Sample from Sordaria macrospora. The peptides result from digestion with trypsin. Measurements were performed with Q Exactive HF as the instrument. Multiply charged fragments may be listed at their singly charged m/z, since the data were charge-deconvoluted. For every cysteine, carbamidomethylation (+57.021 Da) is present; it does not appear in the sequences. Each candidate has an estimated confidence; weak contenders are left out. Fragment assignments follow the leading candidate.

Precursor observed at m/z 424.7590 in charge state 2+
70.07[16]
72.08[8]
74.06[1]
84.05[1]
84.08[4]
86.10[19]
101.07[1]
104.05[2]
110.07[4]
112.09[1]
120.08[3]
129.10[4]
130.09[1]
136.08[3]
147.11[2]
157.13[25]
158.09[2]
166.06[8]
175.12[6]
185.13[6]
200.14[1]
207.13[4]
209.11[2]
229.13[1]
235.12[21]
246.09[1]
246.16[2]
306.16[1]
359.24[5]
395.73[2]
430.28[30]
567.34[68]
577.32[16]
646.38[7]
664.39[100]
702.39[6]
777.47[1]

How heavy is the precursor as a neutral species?
Neutral mass = 2 × (m/z − 1.00728) = 847.503 Da.

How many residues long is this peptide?
The peptide has 8 residues.

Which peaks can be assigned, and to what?
70.07 -> imm(P), 86.10 -> imm(L/I), 110.07 -> imm(H), 112.09 -> imm(R-NH3), 157.13 -> a2, 158.09 -> y1-NH3, 175.12 -> y1, 185.13 -> b2, 207.13 -> int. PH-CO, 209.11 -> int. HA, 229.13 -> y2-NH3, 235.12 -> int. PH, 246.16 -> y2, 306.16 -> int. PHA, 359.24 -> y3, 430.28 -> y4, 567.34 -> y5, 664.39 -> y6, 777.47 -> y7

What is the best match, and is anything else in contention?
ALPHAIAR (99%)